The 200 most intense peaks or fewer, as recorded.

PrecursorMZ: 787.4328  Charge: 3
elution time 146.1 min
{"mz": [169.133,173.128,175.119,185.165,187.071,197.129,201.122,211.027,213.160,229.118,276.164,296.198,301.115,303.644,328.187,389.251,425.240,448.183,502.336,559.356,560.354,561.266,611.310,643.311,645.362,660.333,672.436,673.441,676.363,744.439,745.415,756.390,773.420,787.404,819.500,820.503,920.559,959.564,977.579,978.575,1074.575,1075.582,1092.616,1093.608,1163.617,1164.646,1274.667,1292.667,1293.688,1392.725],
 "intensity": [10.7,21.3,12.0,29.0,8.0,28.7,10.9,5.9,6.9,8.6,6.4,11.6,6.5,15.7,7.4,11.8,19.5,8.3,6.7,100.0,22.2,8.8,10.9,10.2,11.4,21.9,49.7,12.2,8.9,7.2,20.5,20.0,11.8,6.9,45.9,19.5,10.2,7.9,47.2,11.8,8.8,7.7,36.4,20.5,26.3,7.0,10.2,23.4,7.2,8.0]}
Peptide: LVDANFLPVVEADGTFLGIITR
Conf.: very high, 99%
Mods: none
Chemical formula: C109H174N26O32
Theoretical neutral mass: 2359.2787 Da
Share of listed intensity explained: 77%
Bonds covered: 15 of 21
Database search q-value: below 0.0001
From protein: CBS domain-containing protein (IGS65_000205, A0AAX1K2S9)
Observed mass: 2359.277 Da
Fragment annotation: 169.133: int PV-CO, 175.119: y1+, 185.165: a2+, 187.071: int DA, 197.129: int PV, 201.122: int VE-CO, 213.160: b2+, 229.118: int VE, 276.164: y2+, 296.198: int PVV, 301.115: int DAN, 328.187: b3+, 389.251: y3+, 425.240: int PVVE, 448.183: int DANF, 502.336: y4+, 559.356: y5+, 560.354: y5+ isotope, 643.311: b6-NH3+, 660.333: b6+, 672.436: y6+, 673.441: y6+ isotope, 756.390: b7-NH3+, 773.420: b7+, 819.500: y7+, 820.503: y7+ isotope, 920.559: y8+, 959.564: y9-H2O+, 977.579: y9+, 978.575: y9+ isotope, 1074.575: y20++, 1092.616: y10+, 1274.667: y12-H2O+, 1292.667: y12+

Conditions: Sample origin: Streptococcus mutans serotype C. Conditions of this sample: material: cytoplasmic membrane; medium: Terleckyj defined medium; genotype: sfp deletion. Proteins were digested with trypsin. Tandem mass spectra were obtained on Q Exactive HF.